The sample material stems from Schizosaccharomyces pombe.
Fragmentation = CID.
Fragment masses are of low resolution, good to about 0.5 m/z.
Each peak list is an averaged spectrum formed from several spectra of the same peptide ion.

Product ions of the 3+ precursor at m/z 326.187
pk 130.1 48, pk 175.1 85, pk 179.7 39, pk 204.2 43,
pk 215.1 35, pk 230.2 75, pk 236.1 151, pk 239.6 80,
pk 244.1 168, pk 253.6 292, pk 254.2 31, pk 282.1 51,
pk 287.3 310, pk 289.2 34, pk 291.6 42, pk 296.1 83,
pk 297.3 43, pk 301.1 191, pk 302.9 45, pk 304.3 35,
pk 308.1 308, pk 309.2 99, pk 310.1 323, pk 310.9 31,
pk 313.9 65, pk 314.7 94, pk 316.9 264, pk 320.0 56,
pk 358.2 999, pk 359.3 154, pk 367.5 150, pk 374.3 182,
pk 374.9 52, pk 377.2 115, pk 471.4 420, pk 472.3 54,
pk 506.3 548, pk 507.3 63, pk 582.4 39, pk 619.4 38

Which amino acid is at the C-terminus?
K (lysine).

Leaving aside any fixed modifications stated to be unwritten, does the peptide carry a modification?
No, nothing to report.

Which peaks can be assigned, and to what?
y2 (244.1), y3 (358.2), y3(2+) (179.7), y4 (471.4), y4(2+) (236.1), y6(2+) (374.3), b2 (230.2), b3 (377.2), b4 (506.3), b4(2+) (253.6), b5 (619.4), b5(2+) (310.1), b6(2+) (367.5), y1-NH3 (130.1), y5(2+) or b5-H2O(2+) (301.1), y3 isotope (359.3), y4 isotope (472.3), b4 isotope (507.3)

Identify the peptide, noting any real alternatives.
KTFEINPK
Posterior probability: 99%

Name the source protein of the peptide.
Heat shock protein 90 homolog (swo1, P41887), residues 607 to 614.

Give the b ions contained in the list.
b2, b3, b4, b5 and b6.

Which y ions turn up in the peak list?
y2, y3, y4 and y6.

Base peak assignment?
m/z 358.2 is identified as y3, representing the last 3 residues (NPK), charge 1+.